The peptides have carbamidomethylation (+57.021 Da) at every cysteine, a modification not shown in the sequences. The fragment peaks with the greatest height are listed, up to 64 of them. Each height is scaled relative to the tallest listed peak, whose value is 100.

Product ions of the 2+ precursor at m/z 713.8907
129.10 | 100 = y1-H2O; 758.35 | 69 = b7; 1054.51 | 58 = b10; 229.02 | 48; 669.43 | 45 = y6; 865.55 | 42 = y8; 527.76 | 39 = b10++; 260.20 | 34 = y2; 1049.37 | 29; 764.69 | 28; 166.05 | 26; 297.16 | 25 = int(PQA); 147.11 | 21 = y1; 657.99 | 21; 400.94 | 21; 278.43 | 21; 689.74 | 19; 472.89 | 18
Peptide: KGCSEPVPQAILK
Est. probability: 0.90
Intensity explained: 65%
Cleavages seen: 5 of 12
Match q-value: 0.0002
Organism: Homo sapiens

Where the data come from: Organism: Homo sapiens. Conditions of this sample: material: frontal cortex; clinical group: Alzheimer's disease. The proteins underwent Lys-N digestion. These are HCD spectra acquired on Orbitrap Eclipse.